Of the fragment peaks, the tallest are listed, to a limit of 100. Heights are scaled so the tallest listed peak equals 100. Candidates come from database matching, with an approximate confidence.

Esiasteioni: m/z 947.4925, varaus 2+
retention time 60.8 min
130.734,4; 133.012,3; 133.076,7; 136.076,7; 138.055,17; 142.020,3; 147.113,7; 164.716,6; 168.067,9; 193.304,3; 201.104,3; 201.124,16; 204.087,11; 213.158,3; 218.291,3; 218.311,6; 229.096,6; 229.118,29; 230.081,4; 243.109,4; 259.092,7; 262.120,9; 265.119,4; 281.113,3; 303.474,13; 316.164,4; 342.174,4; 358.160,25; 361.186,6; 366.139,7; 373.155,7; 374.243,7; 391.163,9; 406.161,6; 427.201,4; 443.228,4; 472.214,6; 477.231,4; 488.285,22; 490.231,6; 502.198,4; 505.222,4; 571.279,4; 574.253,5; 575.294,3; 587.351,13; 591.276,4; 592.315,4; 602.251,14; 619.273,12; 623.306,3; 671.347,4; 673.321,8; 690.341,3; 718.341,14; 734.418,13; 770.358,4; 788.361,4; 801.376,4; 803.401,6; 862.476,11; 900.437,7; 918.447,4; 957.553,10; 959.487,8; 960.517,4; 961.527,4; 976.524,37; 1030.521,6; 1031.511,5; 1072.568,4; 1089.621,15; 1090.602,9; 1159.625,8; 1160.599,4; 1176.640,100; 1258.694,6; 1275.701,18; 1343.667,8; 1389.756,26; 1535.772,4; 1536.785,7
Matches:
#1 VEEFNVSINQFVNNIK 99%
PTMs: none
Chemical formula: C85H132N22O27
Mass error: +3.8 ppm
Intensity explained: 66%
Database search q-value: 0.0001
Peaks accounted for:
y1	147.11
a2	201.12
int NN	229.10
b2	229.12
int NQ	243.11
int EE	259.09
int FN	262.12
b3	358.16
int FNV	361.19
y3	374.24
int EFN	391.16
int EEF	406.16
int SINQ	443.23
a4	477.23
y4	488.29
int EFNV	490.23
b4	505.22
y5	587.35
a5	591.28
b5-NH3	602.25
b5	619.27
b6	718.34
y6	734.42
b7-NH3	788.36
y7	862.48
b8-H2O	900.44
b8	918.45
y8-NH3	959.49
y8	976.52
y9-NH3	1072.57
y9	1089.62
y10-NH3	1159.63
y10	1176.64
y11-NH3	1258.69
y11	1275.70
y12	1389.76

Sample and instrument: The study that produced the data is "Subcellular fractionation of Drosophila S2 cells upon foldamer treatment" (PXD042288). Species of origin: Drosophila melanogaster. Cleaved with trypsin. Which instrument and fragmentation? Q Exactive HF and HCD.